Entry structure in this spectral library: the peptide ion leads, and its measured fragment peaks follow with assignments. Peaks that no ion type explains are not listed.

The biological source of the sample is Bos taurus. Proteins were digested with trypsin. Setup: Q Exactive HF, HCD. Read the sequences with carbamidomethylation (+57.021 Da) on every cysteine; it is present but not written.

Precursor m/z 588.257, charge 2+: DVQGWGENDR
159.0911	12	immonium W
175.1190	36	y1
187.1077	84	a2
215.1031	31	b2
343.1584	7	b3
400.1825	11	b4
472.2031	32	y8-H2O++
481.2082	8	y8++
533.2308	6	y4
590.2522	71	y5
776.3325	31	y6
833.3535	100	y7
944.3787	18	y8-NH3
Est. probability: 0.99

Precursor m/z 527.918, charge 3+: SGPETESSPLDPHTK
145.0597	7	b2
147.1120	10	y1
230.1492	6	y2-H2O
241.6376	16	y4++
248.1584	11	y2
284.1229	6	internal GPE
310.1388	7	internal PET-H2O
326.1692	17	internal PLD
328.1478	6	internal PET
367.2053	4	y3-H2O
371.1508	4	b4
385.2157	8	y3
395.2121	9	y7-H2O++
404.2237	47	y7++
447.7322	9	y8++
454.1931	7	b5-H2O
464.2519	80	y4-H2O
479.8974	9	y13+++
480.2301	10	y13+++ 13C
482.2722	100	y4
579.2809	5	y5-H2O
597.3004	21	y5
631.2497	12	internal PETESS
670.2565	6	b7-H2O
692.3600	12	y6-H2O
710.3884	18	y6
719.3424	4	y13++
789.4171	5	y7-H2O
807.4374	48	y7
894.4493	6	y8
981.4828	8	y9
Est. probability: 0.99

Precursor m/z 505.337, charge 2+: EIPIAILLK
147.1125	13	y1
183.1491	44	internal IP-CO
185.1277	4	internal IA
211.1439	16	internal IP
215.1390	89	a2
225.1232	7	b2-H2O
243.1347	7	b2
260.1966	10	y2
282.1810	19	internal PIA
298.2128	11	internal IAI
373.2799	10	y3
384.2726	100	y7++
395.2638	19	internal IPIA
411.2958	4	internal IAIL
435.2627	4	b4-H2O
486.3633	11	y4
508.3484	28	internal PIAIL
557.4012	49	y5
621.4299	9	internal PIAILL
670.4890	27	y6
767.5378	69	y7
Est. probability: 0.99

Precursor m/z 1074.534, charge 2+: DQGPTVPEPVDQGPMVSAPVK
147.1129	2	y1
227.1032	2	internal PE
238.1181	3	internal GPT-H2O
244.0916	2	b2
256.1290	3	internal GPT
280.1647	3	internal PTV-H2O
298.1753	2	internal PTV
301.1147	3	b3
343.2327	7	y3
381.1414	1	b4-NH3
400.1820	3	internal VDQG
414.2702	3	y4
481.2059	8	b5-H2O
482.1963	3	b5-NH3
499.2163	3	b5
501.3026	6	y5
538.2509	2	internal PEPVD
570.2889	6	a6
580.2737	31	b6-H2O
598.2825	23	b6
662.8469	6	y13++
775.9016	8	y15++
824.3940	3	b8
825.4211	4	y16++
828.4549	3	y8
885.4888	5	y9
924.4769	4	y18++
952.9969	3	y19++
996.5113	2	y10-NH3
1013.5534	8	y10
1128.5734	5	y11
1324.6981	17	y13
1453.7417	2	y14
1532.7648	3	y15-H2O
1533.7437	3	y15-NH3
1550.7937	100	y15
Est. probability: 0.99